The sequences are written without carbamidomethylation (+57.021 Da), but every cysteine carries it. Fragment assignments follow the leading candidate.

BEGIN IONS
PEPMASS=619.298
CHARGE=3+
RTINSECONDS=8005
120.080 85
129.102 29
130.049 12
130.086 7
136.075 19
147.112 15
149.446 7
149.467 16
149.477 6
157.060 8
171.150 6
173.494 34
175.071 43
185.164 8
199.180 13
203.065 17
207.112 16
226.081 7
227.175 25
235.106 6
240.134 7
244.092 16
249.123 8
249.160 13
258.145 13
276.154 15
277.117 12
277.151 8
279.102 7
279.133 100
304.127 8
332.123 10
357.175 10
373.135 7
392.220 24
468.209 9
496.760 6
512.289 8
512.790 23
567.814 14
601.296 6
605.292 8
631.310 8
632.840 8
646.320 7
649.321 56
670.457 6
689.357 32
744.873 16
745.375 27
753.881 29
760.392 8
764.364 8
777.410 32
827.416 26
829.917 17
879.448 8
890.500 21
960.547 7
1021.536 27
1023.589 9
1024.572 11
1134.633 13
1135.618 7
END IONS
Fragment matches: 120.080 (Imm-F), 129.102 (y1-H2O), 130.086 (y1-NH3), 147.112 (y1), 175.071 (a2), 203.065 (b2), 207.112 (int SF-CO), 226.081 (int EN-H2O), 235.106 (int SF), 244.092 (int EN), 249.123 (int FE-CO), 258.145 (y2-H2O), 276.154 (y2), 277.117 (int FE), 332.123 (b3-H2O), 357.175 (int NEL), 373.135 (int ENE), 567.814 (y9^2), 631.310 (y5-H2O), 649.321 (y5), 689.357 (y11^2), 744.873 (y12-H2O^2), 745.375 (y12-NH3^2), 753.881 (y12^2), 760.392 (y6-NH3), 777.410 (y6), 827.416 (y13^2), 890.500 (y7), 1021.536 (y8), 1134.633 (y9)
Call: DSFENELMIKPFEEK
Conf.: 0.99
Elemental formula: C83H126N18O28S
Monoisotopic mass: 1854.8710 Da
Share of listed intensity explained: 57%
Backbone bonds with an ion: 10 of 14
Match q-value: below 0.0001
Source protein: Dedicator of cytokinesis protein 10 (Dock10, Q8BZN6)
Position in protein: 375-389
Species: Mus musculus
Measured neutral mass: 1854.872 Da
Residues the ladder does not order: D1-S2, N5-E6, P11-E13

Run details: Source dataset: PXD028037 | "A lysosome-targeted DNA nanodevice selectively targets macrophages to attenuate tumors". Organism(s): Mus musculus. The protease here was trypsin. For these measurements the instrument was Orbitrap Fusion Lumos and fragmentation was done by HCD.